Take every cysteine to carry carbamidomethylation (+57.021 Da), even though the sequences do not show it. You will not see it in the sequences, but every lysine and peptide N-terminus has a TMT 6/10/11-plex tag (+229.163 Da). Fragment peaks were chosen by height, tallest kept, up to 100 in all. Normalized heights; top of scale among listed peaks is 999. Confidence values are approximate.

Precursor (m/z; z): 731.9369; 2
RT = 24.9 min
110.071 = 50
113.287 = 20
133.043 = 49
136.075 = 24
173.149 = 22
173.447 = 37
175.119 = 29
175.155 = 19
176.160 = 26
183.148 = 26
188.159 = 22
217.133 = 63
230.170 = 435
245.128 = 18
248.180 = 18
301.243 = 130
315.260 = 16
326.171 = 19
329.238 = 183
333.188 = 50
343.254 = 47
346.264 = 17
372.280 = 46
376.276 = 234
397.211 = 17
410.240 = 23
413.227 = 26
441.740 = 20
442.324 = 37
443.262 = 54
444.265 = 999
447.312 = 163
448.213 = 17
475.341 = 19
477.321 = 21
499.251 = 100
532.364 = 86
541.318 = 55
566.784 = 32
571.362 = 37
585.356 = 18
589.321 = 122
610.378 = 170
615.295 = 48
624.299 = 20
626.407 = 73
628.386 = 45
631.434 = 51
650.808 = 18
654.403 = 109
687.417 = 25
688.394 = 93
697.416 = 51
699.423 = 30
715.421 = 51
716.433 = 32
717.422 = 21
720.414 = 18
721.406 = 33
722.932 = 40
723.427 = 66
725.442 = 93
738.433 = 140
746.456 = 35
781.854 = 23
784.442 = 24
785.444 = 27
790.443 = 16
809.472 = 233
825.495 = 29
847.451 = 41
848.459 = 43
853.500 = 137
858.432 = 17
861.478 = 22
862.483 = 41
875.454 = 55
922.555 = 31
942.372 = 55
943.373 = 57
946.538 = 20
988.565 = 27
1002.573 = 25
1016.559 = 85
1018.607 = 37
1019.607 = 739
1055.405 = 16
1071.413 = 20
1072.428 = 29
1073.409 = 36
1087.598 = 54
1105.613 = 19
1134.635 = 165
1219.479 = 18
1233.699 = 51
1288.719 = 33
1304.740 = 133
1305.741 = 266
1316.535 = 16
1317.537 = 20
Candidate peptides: {"VDPIAQYAK": "very strong"}
PTMs: only the fixed ones | Formula: C62[13C]8H113N13[15N]2O18 | Error: -0.3 ppm | Matched intensity: 61% | Bonds covered: 8 of 8 | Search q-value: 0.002 | Residues whose order the peaks leave open: none
Assignments:
136.075	imm Y
230.170	cleaved tag
301.243	a1
326.171	internal DPI
329.238	b1
376.276	y1
397.211	internal DPIA
410.240	internal PIAQ
444.265	b2
447.312	y2
541.318	b3
610.378	y3
626.407	a4
654.403	b4
721.406	y4-17
722.932	precursor-18^2+
723.427	precursor-17^2+
725.442	b5
738.433	y4
809.472	y5
853.500	b6
922.555	y6
988.565	a7
1002.573	y7-17
1016.559	b7
1019.607	y7
1087.598	b8
1134.635	y8

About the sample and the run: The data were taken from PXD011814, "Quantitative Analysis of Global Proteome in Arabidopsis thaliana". The sample was taken from Arabidopsis thaliana. Sample conditions: material: seedling. Digest: trypsin. The instrument in this experiment was Q Exactive; ions were fragmented by HCD.